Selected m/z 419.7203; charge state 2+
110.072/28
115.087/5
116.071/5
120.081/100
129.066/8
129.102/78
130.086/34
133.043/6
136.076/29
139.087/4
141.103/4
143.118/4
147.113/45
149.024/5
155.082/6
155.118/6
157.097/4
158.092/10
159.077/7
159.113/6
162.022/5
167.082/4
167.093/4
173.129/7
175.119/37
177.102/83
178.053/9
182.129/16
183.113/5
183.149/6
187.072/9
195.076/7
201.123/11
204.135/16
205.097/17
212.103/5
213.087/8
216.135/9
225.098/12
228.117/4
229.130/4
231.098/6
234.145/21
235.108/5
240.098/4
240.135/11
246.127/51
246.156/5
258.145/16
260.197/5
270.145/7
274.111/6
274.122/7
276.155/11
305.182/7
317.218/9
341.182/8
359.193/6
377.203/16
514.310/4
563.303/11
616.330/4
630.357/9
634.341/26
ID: GFASVTEK
Chance of being right: 95%
Close rivals: none found
Mods: none; Theoretical neutral mass: 837.4232 Da; Error: +3.4 ppm; Share of listed intensity explained: 48%; Protein match: Dynein axonemal assembly factor 10 (Dnaaf10, Q8BGF3); Order taken from the database: G1-F2, S4-V5
Ions assigned: immonium F 120.08 | y1-H2O 129.10 | y1-NH3 130.09 | y1 147.11 | a2 177.10 | b2 205.10 | y2-H2O 258.15 | y2 276.16 | y3-H2O 359.19 | y3 377.20 | y5 563.30 | y6-H2O 616.33 | y6 634.34

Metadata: The sample comes from Mus musculus. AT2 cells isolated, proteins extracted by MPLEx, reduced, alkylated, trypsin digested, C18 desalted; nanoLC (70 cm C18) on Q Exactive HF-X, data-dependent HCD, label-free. Recorded for this sample: strain: C57BL/6J; material: isolated lung alveolar type 2 cells; genotype: Sftpc I73T knock-in with Emc3 deletion in AT2 cells (I73T/CreERT;Emc3 flox/flox). Peptides were produced with trypsin as the protease. The peptide ions were fragmented by HCD.